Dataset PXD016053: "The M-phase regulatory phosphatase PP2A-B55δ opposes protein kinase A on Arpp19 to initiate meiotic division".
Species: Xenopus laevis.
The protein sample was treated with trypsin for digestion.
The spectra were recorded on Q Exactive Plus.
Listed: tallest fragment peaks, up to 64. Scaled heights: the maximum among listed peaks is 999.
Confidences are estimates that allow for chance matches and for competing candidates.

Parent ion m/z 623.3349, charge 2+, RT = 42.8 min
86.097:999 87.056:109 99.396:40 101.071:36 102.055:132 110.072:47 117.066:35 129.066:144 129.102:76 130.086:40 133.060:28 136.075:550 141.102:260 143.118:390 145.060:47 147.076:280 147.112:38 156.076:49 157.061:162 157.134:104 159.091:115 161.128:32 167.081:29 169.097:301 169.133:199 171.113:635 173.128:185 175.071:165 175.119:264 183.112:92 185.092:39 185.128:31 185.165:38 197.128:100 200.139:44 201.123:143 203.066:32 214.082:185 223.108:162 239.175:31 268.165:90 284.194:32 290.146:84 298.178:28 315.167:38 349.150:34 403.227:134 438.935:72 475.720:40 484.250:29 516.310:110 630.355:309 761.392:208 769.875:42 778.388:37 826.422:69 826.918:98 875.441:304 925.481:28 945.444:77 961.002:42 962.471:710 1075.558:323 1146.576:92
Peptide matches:
- VALSNMNLIDR (0.99)
Chemical formula: C52H92N16O17S
Theoretical neutral mass: 1244.6547 Da
Explained intensity: 58%
Bond coverage: 10 of 10
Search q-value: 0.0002
Observed mass: 1244.655 Da
Peaks accounted for: 86.097 imm L/I | 87.056 imm N | 143.118 a2 | 157.134 internal AL-CO | 171.113 b2 | 173.128 internal LS-CO | 175.119 y1 | 183.112 internal LS-H2O | 185.128 internal AL | 201.123 internal LS | 284.194 b3 | 290.146 y2 | 315.167 internal LSN | 403.227 y3 | 516.310 y4 | 630.355 y5 | 761.392 y6 | 826.422 b8-NH3 | 875.441 y7 | 945.444 y8-NH3 | 962.471 y8 | 1075.558 y9 | 1146.576 y10